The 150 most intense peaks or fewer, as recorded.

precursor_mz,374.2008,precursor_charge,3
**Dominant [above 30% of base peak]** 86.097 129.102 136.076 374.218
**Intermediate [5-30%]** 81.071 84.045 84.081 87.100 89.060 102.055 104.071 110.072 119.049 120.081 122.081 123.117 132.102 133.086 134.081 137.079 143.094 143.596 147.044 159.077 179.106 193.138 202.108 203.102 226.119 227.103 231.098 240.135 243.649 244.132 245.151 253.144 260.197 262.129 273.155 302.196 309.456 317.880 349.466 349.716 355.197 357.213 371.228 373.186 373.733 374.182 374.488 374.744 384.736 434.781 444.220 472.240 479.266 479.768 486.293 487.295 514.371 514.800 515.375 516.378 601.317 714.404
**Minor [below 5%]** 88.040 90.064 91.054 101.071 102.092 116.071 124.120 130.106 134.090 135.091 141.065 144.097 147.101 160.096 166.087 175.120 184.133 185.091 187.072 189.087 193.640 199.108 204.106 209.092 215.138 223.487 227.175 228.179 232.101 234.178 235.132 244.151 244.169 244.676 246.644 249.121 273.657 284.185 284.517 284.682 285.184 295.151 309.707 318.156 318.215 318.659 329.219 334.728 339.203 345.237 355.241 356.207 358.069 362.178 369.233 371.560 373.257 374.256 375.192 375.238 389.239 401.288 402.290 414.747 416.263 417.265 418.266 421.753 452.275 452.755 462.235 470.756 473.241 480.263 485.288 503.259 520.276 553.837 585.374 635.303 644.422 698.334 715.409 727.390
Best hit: YDKIDPEKL
Confidence in the match: high
Modified residues: none | Elemental formula: C51H81N11O17 | Theoretical neutral mass: 1119.5812 Da | Precursor error: -0.6 ppm | Explained intensity: 36% | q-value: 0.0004 | Source protein: Acyl carrier protein, mitochondrial (NDUFAB1, O14561) | Protein's organism: Homo sapiens | Neutral mass: 1119.581 Da | Order taken from the database: none
Fragment assignments: 136.076 is immonium Y; 86.097 is immonium L/I; 486.293 is y4; 84.081 is immonium K-NH3; 472.240 is int. DKID; 260.197 is y2; 132.102 is y1; 479.266 is y8 2+; 243.649 is y4 2+; 371.228 is y3-H2O; 357.213 is int. DKI; 479.768 is y8 2+ iso1; 84.045 is immonium E-H2O; 102.055 is immonium E; 87.100 is immonium L/I iso1; 355.197 is int. PEK; 601.317 is y5; 137.079 is immonium Y iso1; 487.295 is y4 iso1; 714.404 is y6; 318.156 is b5 2+; 421.753 is y7 2+; 88.040 is immonium D; 473.241 is int. DKID iso1; 520.276 is b4; 244.151 is y4 2+ iso1; 635.303 is b5; 470.756 is y8-NH3 2+; 715.409 is y6 iso1; 318.659 is b5 2+ iso1; 389.239 is y3

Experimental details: Source species: Homo sapiens. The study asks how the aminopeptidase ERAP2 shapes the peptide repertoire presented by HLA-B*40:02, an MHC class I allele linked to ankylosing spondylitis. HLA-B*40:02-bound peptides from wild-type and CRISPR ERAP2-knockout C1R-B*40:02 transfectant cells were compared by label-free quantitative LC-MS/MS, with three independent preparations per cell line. Experimental condition: strain: HMy2.C1R transfected with HLA-B*40:02; material: B lymphoblastoid cells; extract: HLA class I-bound peptides (W6/32 immunoaffinity, acid elution). Data were acquired on peptides that had not been treated with a protease. Recorded with HCD fragmentation (instrument: Q Exactive).